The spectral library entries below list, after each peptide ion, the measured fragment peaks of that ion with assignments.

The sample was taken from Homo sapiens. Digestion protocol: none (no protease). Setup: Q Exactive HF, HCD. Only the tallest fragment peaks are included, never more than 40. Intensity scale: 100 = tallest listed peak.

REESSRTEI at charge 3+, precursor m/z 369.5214
84.045 ; intensité 14 <Imm-E-H2O>
84.081 ; intensité 39
86.097 ; intensité 81 <Imm-L/I>
102.056 ; intensité 24 <Imm-E>
104.071 ; intensité 11
104.108 ; intensité 99
120.081 ; intensité 8
129.103 ; intensité 100
131.082 ; intensité 13
132.102 ; intensité 27 <y1>
136.076 ; intensité 8
138.055 ; intensité 7
141.102 ; intensité 7
149.045 ; intensité 21
154.086 ; intensité 11
158.082 ; intensité 7
167.056 ; intensité 26
173.092 ; intensité 24
184.074 ; intensité 83
197.129 ; intensité 10
226.155 ; intensité 34
235.161 ; intensité 8
244.166 ; intensité 16
257.248 ; intensité 21
286.151 ; intensité 17 <b2>
299.062 ; intensité 21
327.079 ; intensité 12
352.153 ; intensité 10
373.184 ; intensité 14 <b6^2>
409.710 ; intensité 10
415.194 ; intensité 16 <b3>
455.263 ; intensité 13
466.215 ; intensité 7
474.231 ; intensité 43 <internal-SRTE>
478.731 ; intensité 8
479.225 ; intensité 9 <b8-H2O^2>
488.229 ; intensité 33 <b8^2>
509.811 ; intensité 9
695.410 ; intensité 8
696.414 ; intensité 12
Assignment confidence: 0.99

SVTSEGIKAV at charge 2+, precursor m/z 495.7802
70.066 ; intensité 4
72.082 ; intensité 20 <Imm-V>
74.061 ; intensité 15 <Imm-T>
84.045 ; intensité 5 <Imm-E-H2O>
84.081 ; intensité 9 <Imm-K-NH3>
86.097 ; intensité 11 <Imm-L/I>
87.056 ; intensité 3
101.071 ; intensité 3
102.055 ; intensité 4 <Imm-E>
110.072 ; intensité 3
114.092 ; intensité 3
118.087 ; intensité 12 <y1>
129.103 ; intensité 36
155.118 ; intensité 3
159.113 ; intensité 100 <a2>
161.092 ; intensité 5 <internal-TS-CO>
171.077 ; intensité 4 <internal-TS-H2O>
187.108 ; intensité 36 <b2>
189.087 ; intensité 7 <internal-TS>
189.124 ; intensité 5 <y2>
201.124 ; intensité 24 <internal-VT>
203.103 ; intensité 13
229.119 ; intensité 6
231.098 ; intensité 8
242.186 ; intensité 3 <internal-IK>
274.104 ; intensité 3 <internal-SEG>
288.156 ; intensité 5 <b3>
300.119 ; intensité 3
317.219 ; intensité 16 <y3>
370.245 ; intensité 4 <internal-GIKA>
375.152 ; intensité 5 <internal-TSEG>
460.241 ; intensité 5
487.324 ; intensité 6 <y5>
488.235 ; intensité 3
586.320 ; intensité 3
616.373 ; intensité 4 <y6>
687.368 ; intensité 6
703.399 ; intensité 6 <y7>
761.416 ; intensité 7
804.447 ; intensité 12 <y8>
Assignment confidence: 0.99

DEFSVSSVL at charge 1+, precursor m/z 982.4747
70.066 ; intensité 10
72.081 ; intensité 23 <Imm-V>
84.081 ; intensité 8
86.097 ; intensité 13 <Imm-L/I>
120.081 ; intensité 29 <Imm-F>
129.102 ; intensité 8
187.108 ; intensité 22 <internal-SV>
217.082 ; intensité 10 <a2>
217.097 ; intensité 7 <internal-FS-H2O>
235.108 ; intensité 11 <internal-FS>
245.077 ; intensité 93 <b2>
256.130 ; intensité 20 <internal-SVS-H2O>
274.140 ; intensité 13 <internal-SVS>
284.124 ; intensité 9
299.123 ; intensité 8
302.171 ; intensité 11
314.098 ; intensité 8
316.166 ; intensité 17
325.150 ; intensité 12
346.140 ; intensité 12
355.198 ; intensité 7
392.146 ; intensité 40 <b3>
413.167 ; intensité 29
424.219 ; intensité 8
442.229 ; intensité 7
443.155 ; intensité 10
446.191 ; intensité 8
461.167 ; intensité 100 <b4-H2O>
479.177 ; intensité 36 <b4>
500.199 ; intensité 8
515.212 ; intensité 8
532.240 ; intensité 7
560.235 ; intensité 57 <b5-H2O>
578.246 ; intensité 7 <b5>
600.194 ; intensité 7
617.219 ; intensité 7
629.256 ; intensité 13
647.267 ; intensité 7 <b6-H2O>
698.276 ; intensité 7
716.288 ; intensité 10
Assignment confidence: 0.99

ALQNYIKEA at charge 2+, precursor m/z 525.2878
84.045 ; intensité 25 <Imm-E-H2O>
84.081 ; intensité 29 <Imm-K-NH3>
86.097 ; intensité 100 <Imm-L/I>
90.056 ; intensité 5 <y1>
101.071 ; intensité 27 <Imm-Q>
102.055 ; intensité 23 <Imm-E>
110.072 ; intensité 13
120.081 ; intensité 8
129.102 ; intensité 58
132.102 ; intensité 5
136.076 ; intensité 14 <Imm-Y>
157.097 ; intensité 8
157.134 ; intensité 54 <a2>
185.129 ; intensité 16 <b2>
201.087 ; intensité 14 <y2-H2O>
205.101 ; intensité 5
213.037 ; intensité 4
240.135 ; intensité 5
242.187 ; intensité 6 <internal-IK>
243.109 ; intensité 6 <internal-QN>
278.114 ; intensité 6 <internal-NY>
345.201 ; intensité 4
347.193 ; intensité 21 <y3>
389.145 ; intensité 6
391.198 ; intensité 5 <internal-NYI>
399.236 ; intensité 5
406.172 ; intensité 6 <internal-QNY>
424.219 ; intensité 6 <y7-H2O^2>
460.278 ; intensité 5 <y4>
527.294 ; intensité 11
584.303 ; intensité 4
602.363 ; intensité 5
640.378 ; intensité 5
641.381 ; intensité 6
689.395 ; intensité 9
690.398 ; intensité 13
737.380 ; intensité 4 <y6>
769.422 ; intensité 7
770.425 ; intensité 9
803.480 ; intensité 5
Assignment confidence: 0.99

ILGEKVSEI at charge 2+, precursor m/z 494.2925
69.071 ; intensité 2
70.066 ; intensité 9
72.082 ; intensité 10 <Imm-V>
74.061 ; intensité 2
84.045 ; intensité 2 <Imm-E-H2O>
84.081 ; intensité 11 <Imm-K-NH3>
86.097 ; intensité 100 <Imm-L/I>
87.056 ; intensité 2
102.055 ; intensité 2 <Imm-E>
110.072 ; intensité 9
120.081 ; intensité 4
129.102 ; intensité 24
132.102 ; intensité 9 <y1>
136.076 ; intensité 2
143.118 ; intensité 2
157.134 ; intensité 4
159.113 ; intensité 19 <internal-VS-CO>
173.129 ; intensité 2
187.072 ; intensité 2 <internal-GE>
187.108 ; intensité 5 <internal-VS>
199.181 ; intensité 42 <a2>
217.082 ; intensité 2 <internal-SE>
227.176 ; intensité 10 <b2>
240.135 ; intensité 2
243.135 ; intensité 2 <y2-H2O>
255.145 ; intensité 6
315.166 ; intensité 3 <internal-GEK>
368.713 ; intensité 3
396.224 ; intensité 4
414.235 ; intensité 11 <internal-GEKV>
428.250 ; intensité 2 <internal-LGEK>
501.267 ; intensité 3
527.320 ; intensité 3
575.341 ; intensité 3 <y5>
630.310 ; intensité 3
743.396 ; intensité 3 <y7-H2O>
761.404 ; intensité 10 <y7>
762.397 ; intensité 5
800.415 ; intensité 2
874.488 ; intensité 3 <y8>
Assignment confidence: 0.98